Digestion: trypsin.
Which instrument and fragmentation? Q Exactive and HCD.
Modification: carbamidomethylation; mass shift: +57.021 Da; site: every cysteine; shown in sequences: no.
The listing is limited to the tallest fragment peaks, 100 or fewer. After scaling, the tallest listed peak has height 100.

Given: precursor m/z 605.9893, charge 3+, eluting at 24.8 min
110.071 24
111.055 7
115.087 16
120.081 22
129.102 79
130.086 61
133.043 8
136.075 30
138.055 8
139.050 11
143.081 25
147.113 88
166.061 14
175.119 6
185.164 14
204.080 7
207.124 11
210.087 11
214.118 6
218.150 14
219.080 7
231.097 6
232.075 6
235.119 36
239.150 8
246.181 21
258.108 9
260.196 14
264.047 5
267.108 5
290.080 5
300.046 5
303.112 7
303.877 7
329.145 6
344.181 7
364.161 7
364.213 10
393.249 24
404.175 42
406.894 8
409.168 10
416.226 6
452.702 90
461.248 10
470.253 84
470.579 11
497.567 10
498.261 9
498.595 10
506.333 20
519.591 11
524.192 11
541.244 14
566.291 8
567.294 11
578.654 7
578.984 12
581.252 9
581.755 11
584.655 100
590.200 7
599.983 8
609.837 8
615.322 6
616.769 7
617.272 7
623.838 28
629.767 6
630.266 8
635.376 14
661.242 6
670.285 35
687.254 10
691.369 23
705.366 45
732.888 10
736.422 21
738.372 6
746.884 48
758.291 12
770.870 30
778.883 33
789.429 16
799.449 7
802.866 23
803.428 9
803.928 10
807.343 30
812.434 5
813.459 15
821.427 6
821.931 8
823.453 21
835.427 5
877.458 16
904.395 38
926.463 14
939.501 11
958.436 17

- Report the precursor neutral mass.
  1814.946 Da. Working: subtract the proton mass 1.00728 from the m/z, then multiply by 3.

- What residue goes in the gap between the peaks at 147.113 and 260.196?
  Taking the difference yields 113.083, in agreement with leucine or isoleucine (L/I), residue mass 113.084.

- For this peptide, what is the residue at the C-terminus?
  That is lysine (K).

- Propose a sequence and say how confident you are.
  VRDSLRPDHGLYM[Oxidation]IK (prob. 99%)

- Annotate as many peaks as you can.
  immonium H = 110.071 | b2-NH3++ = 120.081 | y1-H2O = 129.102 | y1-NH3 = 130.086 | immonium Y = 136.075 | y1 = 147.113 | b2-NH3 = 239.150 | y2 = 260.196 | b6++ = 364.213 | b8-H2O++ = 461.248 | b8++ = 470.253 | b10++ = 567.294 | p-CH4SO+++ = 584.655 | p-H2O+++ = 599.983 | b11-NH3++ = 615.322 | b11++ = 623.838 | b12++ = 705.366 | b13++ = 778.883 | y7-CH4SO = 813.459 | b14++ = 835.427 | y7 = 877.458 | b8 = 939.501

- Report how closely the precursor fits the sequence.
  The m/z calculates to 605.9893, so the error is 0.0 ppm.

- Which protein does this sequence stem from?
  Titin (TTN, Q8WZ42), residues 15695 to 15709.

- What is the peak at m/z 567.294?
  m/z 567.294 = b10++; the first 10 residues (VRDSLRPDHG), charge 2+.